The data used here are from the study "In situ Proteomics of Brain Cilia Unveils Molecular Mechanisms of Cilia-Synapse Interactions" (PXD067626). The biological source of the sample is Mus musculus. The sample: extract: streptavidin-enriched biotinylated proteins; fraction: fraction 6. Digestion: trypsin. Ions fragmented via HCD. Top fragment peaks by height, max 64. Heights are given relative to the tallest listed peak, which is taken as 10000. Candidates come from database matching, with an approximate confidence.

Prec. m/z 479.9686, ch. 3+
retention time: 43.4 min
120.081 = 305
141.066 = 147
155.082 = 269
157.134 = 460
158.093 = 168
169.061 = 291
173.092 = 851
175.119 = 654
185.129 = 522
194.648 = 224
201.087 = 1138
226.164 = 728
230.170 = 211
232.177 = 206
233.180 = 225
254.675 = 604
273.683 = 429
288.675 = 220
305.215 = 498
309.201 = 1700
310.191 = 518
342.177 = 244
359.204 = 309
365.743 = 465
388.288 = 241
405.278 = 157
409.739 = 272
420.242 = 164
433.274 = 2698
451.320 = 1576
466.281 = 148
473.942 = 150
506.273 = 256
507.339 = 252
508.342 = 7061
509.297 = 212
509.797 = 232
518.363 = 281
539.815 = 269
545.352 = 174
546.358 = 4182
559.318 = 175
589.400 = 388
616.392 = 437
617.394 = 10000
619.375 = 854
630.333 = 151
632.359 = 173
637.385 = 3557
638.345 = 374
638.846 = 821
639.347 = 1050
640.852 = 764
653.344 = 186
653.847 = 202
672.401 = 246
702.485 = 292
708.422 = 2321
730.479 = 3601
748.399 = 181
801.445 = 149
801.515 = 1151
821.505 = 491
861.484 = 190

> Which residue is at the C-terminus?
K, that is, lysine.

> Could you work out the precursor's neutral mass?
1436.884 Da [(m/z − 1.00728) × 3].

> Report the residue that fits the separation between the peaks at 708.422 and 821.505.
Gap 113.083: leucine or isoleucine (L/I), residue mass 113.084.

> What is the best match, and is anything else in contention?
- (tmtpro)-QLALAEGK(tmtpro), probability 99%

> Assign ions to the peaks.
617.39  b3
508.34  y2
546.36  b2
730.48  b4
637.39  y3
433.27  b1
708.42  y4
451.32  y1
801.52  b5
201.09  int AE
619.38  y3-H2O
173.09  int AE-CO
226.16  y1++
254.68  y2++
185.13  int LA
310.19  y3-H2O++
305.22  intact tag
821.51  y5
157.13  int LA-CO
589.40  a3
702.49  a4
518.36  a2
405.28  a1

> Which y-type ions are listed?
y1, y2, y3, y4 and y5.

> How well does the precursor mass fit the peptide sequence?
Calculated m/z: 479.9689; error: -0.6 ppm.

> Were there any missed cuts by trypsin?
No missed sites.

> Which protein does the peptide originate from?
Methionine--tRNA ligase, cytoplasmic (Mars1, Q68FL6), residues 884 to 891.